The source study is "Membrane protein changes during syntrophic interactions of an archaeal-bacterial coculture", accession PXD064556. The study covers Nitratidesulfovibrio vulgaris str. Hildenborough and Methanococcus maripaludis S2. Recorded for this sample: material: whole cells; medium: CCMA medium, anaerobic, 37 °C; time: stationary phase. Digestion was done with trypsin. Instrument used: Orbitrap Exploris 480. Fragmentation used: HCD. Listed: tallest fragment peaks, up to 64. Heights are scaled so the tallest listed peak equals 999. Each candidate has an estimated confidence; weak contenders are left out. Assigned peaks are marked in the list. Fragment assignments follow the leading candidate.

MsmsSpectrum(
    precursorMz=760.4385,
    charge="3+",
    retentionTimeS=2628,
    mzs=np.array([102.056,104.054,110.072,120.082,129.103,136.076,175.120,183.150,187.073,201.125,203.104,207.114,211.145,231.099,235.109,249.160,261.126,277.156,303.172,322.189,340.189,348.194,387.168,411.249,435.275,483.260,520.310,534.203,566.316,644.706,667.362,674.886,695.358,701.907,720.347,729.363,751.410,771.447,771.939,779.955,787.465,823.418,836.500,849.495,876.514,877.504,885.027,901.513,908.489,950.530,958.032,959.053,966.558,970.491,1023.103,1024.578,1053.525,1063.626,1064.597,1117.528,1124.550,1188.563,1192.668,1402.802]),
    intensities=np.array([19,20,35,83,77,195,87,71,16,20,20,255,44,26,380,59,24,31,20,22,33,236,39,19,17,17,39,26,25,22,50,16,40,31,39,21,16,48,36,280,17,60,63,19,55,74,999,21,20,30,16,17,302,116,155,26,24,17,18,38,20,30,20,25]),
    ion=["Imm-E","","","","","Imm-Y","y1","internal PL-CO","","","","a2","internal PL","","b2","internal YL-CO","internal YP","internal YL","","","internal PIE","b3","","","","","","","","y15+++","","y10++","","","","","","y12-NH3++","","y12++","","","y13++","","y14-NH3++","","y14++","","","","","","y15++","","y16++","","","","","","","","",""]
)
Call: AYLYPLPIELYEELKIRR (prob. 90%)
PTMs: none
Theoretical neutral mass: 2278.2725 Da
Mass error: +9.3 ppm
Cleavages seen: 7 of 17
Protein match: Acetate kinase (ackA, Q726S6)
Residues: 163-180
Neutral mass: 2278.294 Da